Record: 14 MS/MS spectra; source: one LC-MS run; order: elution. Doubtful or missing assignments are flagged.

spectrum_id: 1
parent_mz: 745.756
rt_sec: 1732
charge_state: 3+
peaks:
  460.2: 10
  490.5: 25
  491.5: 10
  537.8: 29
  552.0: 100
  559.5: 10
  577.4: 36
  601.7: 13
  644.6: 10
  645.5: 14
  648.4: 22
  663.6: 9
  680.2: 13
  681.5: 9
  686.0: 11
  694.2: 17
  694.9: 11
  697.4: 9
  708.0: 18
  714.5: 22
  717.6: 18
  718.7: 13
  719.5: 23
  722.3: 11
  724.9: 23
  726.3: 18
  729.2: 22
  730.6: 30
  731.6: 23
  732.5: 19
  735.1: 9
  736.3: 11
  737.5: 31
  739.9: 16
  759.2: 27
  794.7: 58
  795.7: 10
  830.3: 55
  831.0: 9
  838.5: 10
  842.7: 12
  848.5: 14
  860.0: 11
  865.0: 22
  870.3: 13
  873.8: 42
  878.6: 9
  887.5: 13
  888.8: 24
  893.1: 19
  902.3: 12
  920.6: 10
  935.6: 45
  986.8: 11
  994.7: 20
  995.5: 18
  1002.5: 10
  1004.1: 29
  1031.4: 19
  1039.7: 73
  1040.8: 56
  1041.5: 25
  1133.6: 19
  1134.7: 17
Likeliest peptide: [TMT6plex]-S[Formyl]DGK[TMT6plex]IDVSVEAASGGK[TMT6plex] - high, 85%
Chemical formula: C87[13C]12H166N21[15N]3O33
Explained intensity: 37%
Bond coverage: 10 of 15
Stretches of unproven order: S1-D2, I5-D6, V7-V9, G15-K16
Matched peaks:
| m/z | ion |
|---|---|
| 490.5 | y3 |
| 577.4 | y4 |
| 648.4 | y5 |
| 719.5 | y6 |
| 848.5 | y7 |
| 1133.6 | y10 |
| 681.5 | y12(2+) |
| 860.0 | y13(2+) |
| 888.8 | y14(2+) |
| 460.2 | b2 |
| 552.0 | b6(2+) |
| 759.2 | b10(2+) |
| 794.7 | b11(2+) |
| 830.3 | b12(2+) |
| 873.8 | b13(2+) |
| 902.3 | b14(2+) |
| 491.5 | y3 isotope |
| 1134.7 | y10 isotope |

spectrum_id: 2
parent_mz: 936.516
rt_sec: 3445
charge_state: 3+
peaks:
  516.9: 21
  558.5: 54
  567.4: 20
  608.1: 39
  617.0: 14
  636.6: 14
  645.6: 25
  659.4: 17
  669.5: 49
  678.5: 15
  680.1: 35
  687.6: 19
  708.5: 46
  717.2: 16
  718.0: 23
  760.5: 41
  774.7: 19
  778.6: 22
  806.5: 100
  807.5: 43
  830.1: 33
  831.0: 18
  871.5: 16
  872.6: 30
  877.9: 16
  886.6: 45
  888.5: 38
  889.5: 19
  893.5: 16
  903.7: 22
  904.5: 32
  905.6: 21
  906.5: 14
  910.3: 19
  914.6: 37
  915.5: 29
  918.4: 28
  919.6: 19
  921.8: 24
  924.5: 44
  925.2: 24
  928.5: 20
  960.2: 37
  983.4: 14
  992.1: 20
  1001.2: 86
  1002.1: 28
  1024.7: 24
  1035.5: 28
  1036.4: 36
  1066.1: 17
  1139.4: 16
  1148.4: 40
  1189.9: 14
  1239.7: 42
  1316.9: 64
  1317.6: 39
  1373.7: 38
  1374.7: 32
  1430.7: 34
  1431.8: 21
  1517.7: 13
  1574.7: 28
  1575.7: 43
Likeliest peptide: [TMT6plex]-VIVQHPETVGSGPQLFQTFTVHR via the M+1 peak - very high, 99%
Chemical formula: C125[13C]4H201N34[15N]O35
Explained intensity: 59%
Bond coverage: 16 of 22
Stretches of unproven order: I2-Q4, P13-Q14, F19-H22
Matched peaks:
| m/z | ion |
|---|---|
| 659.4 | y5 |
| 760.5 | y6 |
| 888.5 | y7 |
| 1035.5 | y8 |
| 1373.7 | y11 |
| 687.6 | y11(2+) |
| 1430.7 | y12 |
| 1517.7 | y13 |
| 1574.7 | y14 |
| 1001.2 | y18(2+) |
| 1239.7 | y22(2+) |
| 669.5 | b4 |
| 806.5 | b5 |
| 903.7 | b6 |
| 516.9 | b7(2+) |
| 567.4 | b8(2+) |
| 617.0 | b9(2+) |
| 645.6 | b10(2+) |
| 717.2 | b12(2+) |
| 830.1 | b14(2+) |
| 886.6 | b15(2+) |
| 960.2 | b16(2+) |
| 1316.9 | b22(2+) |
| 678.5 | y11-H2O(2+) |
| 992.1 | y18-H2O(2+) |
| 680.1 | b11-H2O(2+) |
| 708.5 | b12-H2O(2+) |
| 1139.4 | b19-H2O(2+) |
| 1189.9 | b20-H2O(2+) |
| 1148.4 | b19(2+) or y9 |
| 807.5 | b5 isotope |
| 889.5 | y7 isotope |
| 1374.7 | y11 isotope |
| 1431.8 | y12 isotope |

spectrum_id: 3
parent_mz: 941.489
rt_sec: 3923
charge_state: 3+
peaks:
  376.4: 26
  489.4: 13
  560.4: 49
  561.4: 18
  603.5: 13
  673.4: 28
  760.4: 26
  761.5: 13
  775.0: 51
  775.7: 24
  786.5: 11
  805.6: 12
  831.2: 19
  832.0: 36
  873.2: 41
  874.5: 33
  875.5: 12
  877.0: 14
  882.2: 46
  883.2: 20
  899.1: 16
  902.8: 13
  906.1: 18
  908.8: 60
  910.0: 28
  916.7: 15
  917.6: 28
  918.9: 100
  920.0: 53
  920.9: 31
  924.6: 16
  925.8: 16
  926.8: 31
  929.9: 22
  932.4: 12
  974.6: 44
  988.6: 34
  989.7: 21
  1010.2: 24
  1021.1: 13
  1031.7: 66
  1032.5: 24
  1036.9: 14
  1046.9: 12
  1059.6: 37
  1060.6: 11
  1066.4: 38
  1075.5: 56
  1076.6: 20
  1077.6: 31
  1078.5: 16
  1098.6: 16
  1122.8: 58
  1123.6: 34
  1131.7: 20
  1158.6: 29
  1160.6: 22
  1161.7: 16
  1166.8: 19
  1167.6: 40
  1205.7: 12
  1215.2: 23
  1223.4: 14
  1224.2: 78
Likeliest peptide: [TMT6plex]-FSHQGSGFQC[Nethylmaleimide]DLTANNSIALK[TMT6plex] via the M+1 peak - low, 50% or [TMT6plex]-FSHQGSGFQC[Nethylmaleimide]DLTANN[Deamidated]SIALK[TMT6plex] - very low, 15% or [TMT6plex]-FSHQGSGFQC[Nethylmaleimide]DLTAN[Deamidated]NSIALK[TMT6plex] - very low, 15% or [TMT6plex]-FSHQGSGFQ[Deamidated]C[Nethylmaleimide]DLTANNSIALK[TMT6plex] - very low, 10%
The extra dalton could be deamidation or an isotope peak.
Matched peaks, taking the likeliest candidate:
| m/z | ion |
|---|---|
| 489.4 | y2 |
| 560.4 | y3 |
| 673.4 | y4 |
| 760.4 | y5 |
| 874.5 | y6 |
| 988.6 | y7 |
| 1059.6 | y8 |
| 1160.6 | y9 |
| 873.2 | y13(2+) |
| 1046.9 | y17(2+) |
| 1077.6 | b8 |
| 1205.7 | b9 |
| 603.5 | b9(2+) |
| 775.0 | b11(2+) |
| 882.2 | b13(2+) |
| 917.6 | b14(2+) |
| 974.6 | b15(2+) |
| 1031.7 | b16(2+) |
| 1075.5 | b17(2+) |
| 1131.7 | b18(2+) |
| 1223.4 | b20(2+) or y20(2+) |
| 561.4 | y3 isotope |
| 761.5 | y5 isotope |
| 875.5 | y6 isotope |
| 989.7 | y7 isotope |
| 1060.6 | y8 isotope |
| 1078.5 | b8 isotope |
| 1161.7 | y9 isotope |

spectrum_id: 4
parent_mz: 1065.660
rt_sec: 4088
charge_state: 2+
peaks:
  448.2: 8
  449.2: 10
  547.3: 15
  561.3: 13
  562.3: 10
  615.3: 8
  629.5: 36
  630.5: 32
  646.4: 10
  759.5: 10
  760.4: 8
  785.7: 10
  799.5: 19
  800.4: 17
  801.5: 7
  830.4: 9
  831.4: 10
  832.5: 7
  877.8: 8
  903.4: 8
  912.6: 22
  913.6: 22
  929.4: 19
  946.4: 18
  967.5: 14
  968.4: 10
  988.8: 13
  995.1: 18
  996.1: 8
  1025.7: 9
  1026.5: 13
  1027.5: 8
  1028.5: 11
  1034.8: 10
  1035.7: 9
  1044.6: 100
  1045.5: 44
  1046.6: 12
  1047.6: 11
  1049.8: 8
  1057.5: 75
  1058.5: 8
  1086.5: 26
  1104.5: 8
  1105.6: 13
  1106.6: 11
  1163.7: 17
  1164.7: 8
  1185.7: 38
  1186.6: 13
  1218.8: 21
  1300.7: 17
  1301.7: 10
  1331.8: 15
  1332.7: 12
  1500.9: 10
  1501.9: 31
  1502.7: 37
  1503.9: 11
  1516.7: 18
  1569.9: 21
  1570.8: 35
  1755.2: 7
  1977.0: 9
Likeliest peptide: [TMT6plex]-FALPTAHHILGLPVGK[TMT6plex] via the M+1 peak - high, 90%
Chemical formula: C96[13C]8H167N23[15N]2O22
Explained intensity: 17%
Bond coverage: 9 of 15
Stretches of unproven order: F1-A2, P4-T5, G11-L12, P13-K16
Matched peaks:
| m/z | ion |
|---|---|
| 629.5 | y4 |
| 799.5 | y6 |
| 912.6 | y7 |
| 1025.7 | y8 |
| 448.2 | b2 |
| 561.3 | b3 |
| 759.5 | b5 |
| 830.4 | b6 |
| 967.5 | b7 |
| 1104.5 | b8 |
| 1500.9 | b12 |
| 1086.5 | b8-H2O |
| 968.4 | b7 isotope |

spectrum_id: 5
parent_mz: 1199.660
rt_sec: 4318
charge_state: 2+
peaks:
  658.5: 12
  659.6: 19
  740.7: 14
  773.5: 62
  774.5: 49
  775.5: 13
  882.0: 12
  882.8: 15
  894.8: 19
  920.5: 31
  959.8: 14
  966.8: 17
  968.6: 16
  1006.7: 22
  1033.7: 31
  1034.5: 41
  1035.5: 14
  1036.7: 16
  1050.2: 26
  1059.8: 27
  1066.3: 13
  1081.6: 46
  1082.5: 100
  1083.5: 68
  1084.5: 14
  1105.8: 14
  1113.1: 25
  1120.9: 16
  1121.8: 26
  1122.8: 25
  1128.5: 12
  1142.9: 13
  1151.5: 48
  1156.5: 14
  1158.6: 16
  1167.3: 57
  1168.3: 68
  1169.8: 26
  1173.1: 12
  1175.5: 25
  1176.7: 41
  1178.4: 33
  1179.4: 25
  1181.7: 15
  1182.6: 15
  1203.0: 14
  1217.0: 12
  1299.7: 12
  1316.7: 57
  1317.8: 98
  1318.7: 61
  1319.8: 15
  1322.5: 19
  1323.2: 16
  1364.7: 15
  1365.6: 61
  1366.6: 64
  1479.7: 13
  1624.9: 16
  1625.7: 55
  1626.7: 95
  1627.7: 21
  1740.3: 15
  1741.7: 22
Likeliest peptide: [TMT6plex]-AK[TMT6plex]DFLPADIQTQFAMSR via the M+1 peak - high, 85%
Chemical formula: C102[13C]8H175N25[15N]2O30S
Explained intensity: 16%
Bond coverage: 6 of 16
Stretches of unproven order: A1-K2, P6-D8, Q10-R17
Matched peaks:
| m/z | ion |
|---|---|
| 968.6 | y8 |
| 1081.6 | y9 |
| 1364.7 | y12 |
| 1624.9 | y14 |
| 658.5 | b2 |
| 773.5 | b3 |
| 920.5 | b4 |
| 1033.7 | b5 |
| 1316.7 | b8 |
| 1299.7 | b8-NH3 |

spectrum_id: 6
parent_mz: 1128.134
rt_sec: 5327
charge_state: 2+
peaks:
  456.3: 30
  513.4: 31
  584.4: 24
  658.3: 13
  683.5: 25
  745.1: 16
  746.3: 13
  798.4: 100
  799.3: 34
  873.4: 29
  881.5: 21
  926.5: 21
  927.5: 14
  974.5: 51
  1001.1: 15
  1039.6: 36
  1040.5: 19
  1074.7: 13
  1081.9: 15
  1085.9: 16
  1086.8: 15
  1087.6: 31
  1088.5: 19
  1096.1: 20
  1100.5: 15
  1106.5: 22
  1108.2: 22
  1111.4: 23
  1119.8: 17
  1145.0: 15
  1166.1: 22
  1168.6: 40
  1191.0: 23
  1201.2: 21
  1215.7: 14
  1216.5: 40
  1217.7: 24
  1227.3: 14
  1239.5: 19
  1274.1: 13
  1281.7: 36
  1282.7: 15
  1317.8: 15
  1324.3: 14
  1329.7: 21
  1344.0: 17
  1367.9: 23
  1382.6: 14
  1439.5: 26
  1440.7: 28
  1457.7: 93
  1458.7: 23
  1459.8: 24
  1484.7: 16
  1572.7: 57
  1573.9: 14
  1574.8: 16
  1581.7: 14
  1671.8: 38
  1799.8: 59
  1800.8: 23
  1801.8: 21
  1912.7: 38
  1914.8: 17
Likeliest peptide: [TMT6plex]-IIGAVDQIQ[Deamidated]LTQAQLEER - high, 95%
Chemical formula: C95[13C]4H168N25[15N]O33
Explained intensity: 60%
Bond coverage: 11 of 17
Stretches of unproven order: I1-I2, Q12-A13, Q14-R18
Matched peaks:
| m/z | ion |
|---|---|
| 873.4 | y7 |
| 974.5 | y8 |
| 1087.6 | y9 |
| 1216.5 | y10 |
| 1329.7 | y11 |
| 1457.7 | y12 |
| 1572.7 | y13 |
| 1671.8 | y14 |
| 1799.8 | y16 |
| 456.3 | b2 |
| 513.4 | b3 |
| 584.4 | b4 |
| 683.5 | b5 |
| 798.4 | b6 |
| 926.5 | b7 |
| 1039.6 | b8 |
| 1168.6 | b9 |
| 1281.7 | b10 |
| 1581.7 | b13 |
| 1440.7 | y12-NH3 |
| 799.3 | b6 isotope |
| 927.5 | b7 isotope |
| 1040.5 | b8 isotope |
| 1088.5 | y9 isotope |
| 1217.7 | y10 isotope |
| 1282.7 | b10 isotope |
| 1458.7 | y12 isotope |
| 1800.8 | y16 isotope |

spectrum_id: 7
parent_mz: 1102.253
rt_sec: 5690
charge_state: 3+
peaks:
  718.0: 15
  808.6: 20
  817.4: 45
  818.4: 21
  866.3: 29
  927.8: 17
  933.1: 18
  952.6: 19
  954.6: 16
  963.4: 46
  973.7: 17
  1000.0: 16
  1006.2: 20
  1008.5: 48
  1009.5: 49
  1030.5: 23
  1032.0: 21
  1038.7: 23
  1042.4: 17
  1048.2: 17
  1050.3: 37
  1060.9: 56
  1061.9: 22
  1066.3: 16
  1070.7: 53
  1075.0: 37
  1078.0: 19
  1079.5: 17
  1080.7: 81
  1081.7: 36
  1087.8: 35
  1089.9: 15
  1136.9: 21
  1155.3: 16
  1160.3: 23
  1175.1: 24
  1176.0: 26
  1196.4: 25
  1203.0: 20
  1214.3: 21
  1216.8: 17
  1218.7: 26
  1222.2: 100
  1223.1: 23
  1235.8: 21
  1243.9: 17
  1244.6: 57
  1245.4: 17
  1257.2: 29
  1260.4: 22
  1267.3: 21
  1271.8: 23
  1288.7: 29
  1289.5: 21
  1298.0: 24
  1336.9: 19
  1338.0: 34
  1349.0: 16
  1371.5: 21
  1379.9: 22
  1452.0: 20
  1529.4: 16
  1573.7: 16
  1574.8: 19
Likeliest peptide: [TMT6plex]-NSDSNLLSLDGLDNEVK[TMT6plex]VDGLPNNFR via the M+1 peak - low, 60%
Matched peaks:
| m/z | ion |
|---|---|
| 817.4 | y7 |
| 866.3 | y13(2+) |
| 1008.5 | y16(2+) |
| 1066.3 | y17(2+) |
| 1379.9 | y23(2+) |
| 973.7 | b7 |
| 1288.7 | b10 |
| 1573.7 | b13 |
| 1244.6 | b19(2+) |
| 818.4 | y7 isotope |
| 1289.5 | b10 isotope |

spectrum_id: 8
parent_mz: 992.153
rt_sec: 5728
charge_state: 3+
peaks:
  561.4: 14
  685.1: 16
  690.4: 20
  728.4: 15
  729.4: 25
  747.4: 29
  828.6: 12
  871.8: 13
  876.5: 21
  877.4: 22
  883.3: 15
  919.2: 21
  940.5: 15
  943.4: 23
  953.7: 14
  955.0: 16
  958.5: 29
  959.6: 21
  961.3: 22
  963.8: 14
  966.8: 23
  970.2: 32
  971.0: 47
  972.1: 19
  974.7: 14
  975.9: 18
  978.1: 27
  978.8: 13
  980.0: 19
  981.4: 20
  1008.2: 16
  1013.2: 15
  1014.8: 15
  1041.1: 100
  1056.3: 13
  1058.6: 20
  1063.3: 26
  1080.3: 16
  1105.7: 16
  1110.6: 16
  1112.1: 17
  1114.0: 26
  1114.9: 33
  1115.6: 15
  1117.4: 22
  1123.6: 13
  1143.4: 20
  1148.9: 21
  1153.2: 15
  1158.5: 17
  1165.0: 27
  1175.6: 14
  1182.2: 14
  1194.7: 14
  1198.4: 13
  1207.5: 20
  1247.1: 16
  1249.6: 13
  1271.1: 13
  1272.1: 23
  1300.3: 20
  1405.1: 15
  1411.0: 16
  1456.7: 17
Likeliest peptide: [TMT6plex]-GYDYGPQFQGIC[Nethylmaleimide]EATLEGEQGK[TMT6plex] via the M+1 peak - low, 55%
Matched peaks:
| m/z | ion |
|---|---|
| 561.4 | y3 |
| 690.4 | y4 |
| 747.4 | y5 |
| 876.5 | y6 |
| 1123.6 | y18(2+) |
| 1114.0 | b17(2+) |
| 1271.1 | b20(2+) |
| 729.4 | y5-H2O |
| 728.4 | b4 or b11(2+) |

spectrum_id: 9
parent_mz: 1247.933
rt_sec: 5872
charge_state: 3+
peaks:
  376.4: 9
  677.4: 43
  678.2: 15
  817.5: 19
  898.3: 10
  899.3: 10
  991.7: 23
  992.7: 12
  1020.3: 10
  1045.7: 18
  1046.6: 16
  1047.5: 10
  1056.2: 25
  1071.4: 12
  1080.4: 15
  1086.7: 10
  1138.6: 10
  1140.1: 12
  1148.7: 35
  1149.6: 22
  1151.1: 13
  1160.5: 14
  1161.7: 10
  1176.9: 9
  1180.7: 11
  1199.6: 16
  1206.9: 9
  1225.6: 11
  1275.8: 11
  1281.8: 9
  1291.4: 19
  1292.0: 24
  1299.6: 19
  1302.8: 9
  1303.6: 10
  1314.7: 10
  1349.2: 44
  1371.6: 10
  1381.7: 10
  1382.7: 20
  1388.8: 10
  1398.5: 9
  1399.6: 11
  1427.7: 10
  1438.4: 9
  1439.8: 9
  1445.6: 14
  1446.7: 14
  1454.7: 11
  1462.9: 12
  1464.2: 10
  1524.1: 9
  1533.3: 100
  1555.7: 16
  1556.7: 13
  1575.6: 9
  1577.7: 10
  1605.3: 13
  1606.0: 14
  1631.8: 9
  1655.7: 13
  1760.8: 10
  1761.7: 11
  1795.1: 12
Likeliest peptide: [TMT6plex]-GGAFDGTMNGPFGHGYGEGAGEGIDDVEWVVGK[TMT6plex] via the M+1 peak - low, 50% or [TMT6plex]-GGAFDGTMN[Deamidated]GPFGHGYGEGAGEGIDDVEWVVGK[TMT6plex] - very low, 25%
The extra dalton could be deamidation or an isotope peak.
Matched peaks, taking the likeliest candidate:
| m/z | ion |
|---|---|
| 376.4 | y1 |
| 817.5 | y5 |
| 1045.7 | y7 |
| 1160.5 | y8 |
| 1275.8 | y9 |
| 1388.8 | y10 |
| 1445.6 | y11 |
| 1631.8 | y13 |
| 1180.7 | y21(2+) |
| 1302.8 | y23(2+) |
| 677.4 | b5 |
| 1080.4 | b9 |
| 1381.7 | b12 |
| 1575.6 | b14 |
| 898.3 | b16(2+) |
| 991.7 | b18(2+) |
| 1020.3 | b19(2+) |
| 1148.7 | b22(2+) |
| 1176.9 | b23(2+) |
| 1291.4 | b25(2+) |
| 1398.5 | b27(2+) |
| 1462.9 | b28(2+) |
| 1555.7 | b29(2+) |
| 1605.3 | b30(2+) |
| 1427.7 | y11-H2O |
| 678.2 | b5 isotope |
| 1446.7 | y11 isotope |

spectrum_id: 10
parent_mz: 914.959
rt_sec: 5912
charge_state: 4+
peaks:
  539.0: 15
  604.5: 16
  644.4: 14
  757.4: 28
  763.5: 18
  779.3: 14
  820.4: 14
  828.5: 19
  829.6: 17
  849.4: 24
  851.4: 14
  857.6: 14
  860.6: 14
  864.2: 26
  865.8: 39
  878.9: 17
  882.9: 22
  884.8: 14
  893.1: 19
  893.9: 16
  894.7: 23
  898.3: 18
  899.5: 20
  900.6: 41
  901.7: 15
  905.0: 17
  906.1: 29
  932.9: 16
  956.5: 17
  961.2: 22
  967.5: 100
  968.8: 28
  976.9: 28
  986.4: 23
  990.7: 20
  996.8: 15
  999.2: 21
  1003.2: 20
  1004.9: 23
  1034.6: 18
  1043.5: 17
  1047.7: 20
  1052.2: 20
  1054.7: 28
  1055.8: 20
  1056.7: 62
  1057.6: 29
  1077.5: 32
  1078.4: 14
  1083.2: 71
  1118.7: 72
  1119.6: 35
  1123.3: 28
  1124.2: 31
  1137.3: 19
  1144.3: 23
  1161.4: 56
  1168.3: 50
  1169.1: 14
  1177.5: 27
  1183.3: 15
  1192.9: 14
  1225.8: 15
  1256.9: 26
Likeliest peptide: K[TMT6plex]AVLASM[Oxidation]DNENMHTPDIGGQGTTSQAIQDIIR - very low, 35% or K[TMT6plex]AVLASMDNENM[Oxidation]HTPDIGGQGTTSQAIQDIIR - very low, 25% or [TMT6plex]-KAVLASM[Oxidation]DNENMHTPDIGGQGTTSQAIQDIIR - very low, 10%
The fragments leave the site open.
Matched peaks, taking the likeliest candidate:
| m/z | ion |
|---|---|
| 644.4 | y5 |
| 757.4 | y6 |
| 828.5 | y7 |
| 956.5 | y8 |
| 1054.7 | y20(2+) |
| 894.7 | b14(2+) |
| 967.5 | b26(3+) |
| 1124.2 | b30(3+) |
| 1043.5 | y9 or b8-H2O |

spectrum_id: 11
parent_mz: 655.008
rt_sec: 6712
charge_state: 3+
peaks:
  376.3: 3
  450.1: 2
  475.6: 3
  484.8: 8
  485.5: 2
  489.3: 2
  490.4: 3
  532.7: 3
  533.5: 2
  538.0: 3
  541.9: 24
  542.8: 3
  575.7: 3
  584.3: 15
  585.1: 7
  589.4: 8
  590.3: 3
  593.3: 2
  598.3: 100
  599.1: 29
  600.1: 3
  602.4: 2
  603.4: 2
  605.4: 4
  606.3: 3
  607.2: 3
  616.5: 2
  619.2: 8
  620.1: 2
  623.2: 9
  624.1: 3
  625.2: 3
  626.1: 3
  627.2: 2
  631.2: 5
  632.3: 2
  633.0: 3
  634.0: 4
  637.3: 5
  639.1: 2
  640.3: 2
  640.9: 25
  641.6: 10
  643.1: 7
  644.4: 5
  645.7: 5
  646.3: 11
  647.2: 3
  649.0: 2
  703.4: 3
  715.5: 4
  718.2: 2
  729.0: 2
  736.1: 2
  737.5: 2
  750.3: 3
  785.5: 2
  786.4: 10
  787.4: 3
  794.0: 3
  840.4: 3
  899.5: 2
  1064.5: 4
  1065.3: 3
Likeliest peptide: [TMT6plex]-FIPGAALNS[Dehydrated]MTDMLDR - very low, 35%
Matched peaks:
| m/z | ion |
|---|---|
| 750.3 | y6 |
| 1064.5 | y9 |
| 490.4 | b2 |
| 786.4 | b6 |
| 899.5 | b7 |
| 541.9 | b9(2+) |
| 598.3 | b10-H2O(2+) |
| 787.4 | b6 isotope |
| 1065.3 | y9 isotope |

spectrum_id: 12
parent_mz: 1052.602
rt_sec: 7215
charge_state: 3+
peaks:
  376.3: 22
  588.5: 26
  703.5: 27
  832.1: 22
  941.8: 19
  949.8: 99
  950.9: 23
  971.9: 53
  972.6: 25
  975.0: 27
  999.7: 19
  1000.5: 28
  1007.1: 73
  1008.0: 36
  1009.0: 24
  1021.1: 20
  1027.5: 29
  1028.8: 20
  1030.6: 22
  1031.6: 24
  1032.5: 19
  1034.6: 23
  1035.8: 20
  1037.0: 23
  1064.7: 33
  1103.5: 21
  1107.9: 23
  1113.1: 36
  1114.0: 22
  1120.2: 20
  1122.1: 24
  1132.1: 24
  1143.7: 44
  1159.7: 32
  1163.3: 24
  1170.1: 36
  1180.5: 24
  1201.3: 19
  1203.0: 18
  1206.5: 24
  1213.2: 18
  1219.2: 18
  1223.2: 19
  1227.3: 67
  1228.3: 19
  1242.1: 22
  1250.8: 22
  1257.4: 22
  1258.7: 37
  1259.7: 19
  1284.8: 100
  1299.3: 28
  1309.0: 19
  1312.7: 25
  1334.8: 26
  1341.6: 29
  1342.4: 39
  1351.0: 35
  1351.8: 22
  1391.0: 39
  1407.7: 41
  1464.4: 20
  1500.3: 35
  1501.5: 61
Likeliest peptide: [TMT6plex]-LISLTSALDDNK[TMT6plex]D[Dehydrated]GNINIDDLVK[TMT6plex] - moderate, 65% or [TMT6plex]-LISLTSALDDNK[TMT6plex]DGNINID[Dehydrated]DLVK[TMT6plex] - very low, 15%
The fragments leave the site open.
Matched peaks, taking the likeliest candidate:
| m/z | ion |
|---|---|
| 376.3 | y1 |
| 588.5 | y3 |
| 703.5 | y4 |
| 949.8 | y13(2+) |
| 1007.1 | y14(2+) |
| 1064.7 | y15(2+) |
| 1250.8 | y19(2+) |
| 1351.0 | y21(2+) |
| 1407.7 | y22(2+) |
| 1143.7 | b9 |
| 1258.7 | b10 |
| 999.7 | b15(2+) |
| 1113.1 | b17(2+) |
| 1170.1 | b18(2+) |
| 1227.3 | b19(2+) |
| 1284.8 | b20(2+) |
| 1341.6 | b21(2+) |
| 1391.0 | b22(2+) |
| 1027.5 | y7-H2O |
| 1312.7 | y10-NH3 |
| 1259.7 | b10 isotope |

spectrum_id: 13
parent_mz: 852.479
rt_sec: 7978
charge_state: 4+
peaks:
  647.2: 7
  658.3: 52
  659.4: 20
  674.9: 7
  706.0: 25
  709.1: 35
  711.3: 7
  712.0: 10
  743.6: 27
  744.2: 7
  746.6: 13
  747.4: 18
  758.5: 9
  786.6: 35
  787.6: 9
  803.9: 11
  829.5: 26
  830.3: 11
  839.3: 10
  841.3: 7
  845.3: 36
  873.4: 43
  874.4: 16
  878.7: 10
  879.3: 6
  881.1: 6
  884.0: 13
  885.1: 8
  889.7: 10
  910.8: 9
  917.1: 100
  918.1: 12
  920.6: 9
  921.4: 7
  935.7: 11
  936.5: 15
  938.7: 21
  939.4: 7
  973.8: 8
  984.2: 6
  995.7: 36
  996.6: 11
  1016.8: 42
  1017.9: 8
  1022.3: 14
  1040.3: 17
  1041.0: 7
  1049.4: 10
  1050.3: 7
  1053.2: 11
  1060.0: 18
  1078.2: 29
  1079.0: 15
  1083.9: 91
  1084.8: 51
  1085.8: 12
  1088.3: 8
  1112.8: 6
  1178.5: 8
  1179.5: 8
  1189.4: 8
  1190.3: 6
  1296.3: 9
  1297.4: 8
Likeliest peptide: [TMT6plex]-LNTAEDAK[TMT6plex]DVIK[TMT6plex]EIEEFDGLEALR via the M+1 peak - very high, 98%
Chemical formula: C142[13C]12H252N33[15N]3O49
Explained intensity: 47%
Bond coverage: 12 of 23
Stretches of unproven order: L1-E5, A7-K8, V10-I11, K12-E13, F17-D18, G19-E21, A22-L23
Matched peaks:
| m/z | ion |
|---|---|
| 658.3 | y6 |
| 920.6 | y8 |
| 1049.4 | y9 |
| 1178.5 | y10 |
| 889.7 | y13(2+) |
| 995.7 | y15(2+) |
| 1053.2 | y16(2+) |
| 845.3 | y18(3+) |
| 758.5 | b5 |
| 873.4 | b6 |
| 709.1 | b9(2+) |
| 706.0 | b13(3+) |
| 786.6 | b15(3+) |
| 917.1 | b18(3+) |
| 1016.8 | b21(3+) |
| 1078.2 | b23(3+) |
| 659.4 | y6 isotope |
| 874.4 | b6 isotope |
| 1050.3 | y9 isotope |

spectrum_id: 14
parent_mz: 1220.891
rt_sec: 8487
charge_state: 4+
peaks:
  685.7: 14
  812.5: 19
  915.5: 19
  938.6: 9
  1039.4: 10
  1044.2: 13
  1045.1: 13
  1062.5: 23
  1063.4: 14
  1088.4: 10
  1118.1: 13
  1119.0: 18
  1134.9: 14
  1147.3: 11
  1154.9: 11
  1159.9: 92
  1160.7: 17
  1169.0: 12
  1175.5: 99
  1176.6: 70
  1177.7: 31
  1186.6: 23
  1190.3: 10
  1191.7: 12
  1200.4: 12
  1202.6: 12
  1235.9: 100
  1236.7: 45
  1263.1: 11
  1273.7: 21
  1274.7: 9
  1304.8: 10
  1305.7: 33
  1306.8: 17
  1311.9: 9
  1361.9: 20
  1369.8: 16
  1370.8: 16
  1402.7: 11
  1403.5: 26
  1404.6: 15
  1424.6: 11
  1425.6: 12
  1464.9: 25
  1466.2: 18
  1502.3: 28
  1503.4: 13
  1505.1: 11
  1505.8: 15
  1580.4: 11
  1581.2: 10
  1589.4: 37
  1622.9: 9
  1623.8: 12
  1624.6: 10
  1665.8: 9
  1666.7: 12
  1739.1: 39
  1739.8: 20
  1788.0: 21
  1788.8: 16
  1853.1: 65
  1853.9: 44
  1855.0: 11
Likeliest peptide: [TMT6plex]-ELENAEFIPMPDSPAPLSAAFSQSEK[TMT6plex]DTLPYEELQGLK[TMT6plex] via the M+1 peak - moderate, 80%
Matched peaks:
| m/z | ion |
|---|---|
| 1305.7 | y9 |
| 1589.4 | y25(2+) |
| 1739.1 | y28(2+) |
| 1159.9 | y28(3+) |
| 1853.1 | y30(2+) |
| 1235.9 | y30(3+) |
| 915.5 | b6 |
| 1062.5 | b7 |
| 1175.5 | b8 |
| 1403.5 | b10 |
| 1788.0 | b29(2+) |
| 1623.8 | b26(2+) or y26-H2O(2+) |
| 1063.4 | b7 isotope |
| 1176.6 | b8 isotope |
| 1306.8 | y9 isotope |
| 1404.6 | b10 isotope |

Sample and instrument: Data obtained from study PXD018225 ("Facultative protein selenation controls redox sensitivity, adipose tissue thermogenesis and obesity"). The sample comes from Mus musculus. The digesting enzyme was trypsin. The peptide ions were fragmented by CID; the mass spectrometer was LTQ Orbitrap Velos. Fragment tolerance: 0.5 m/z.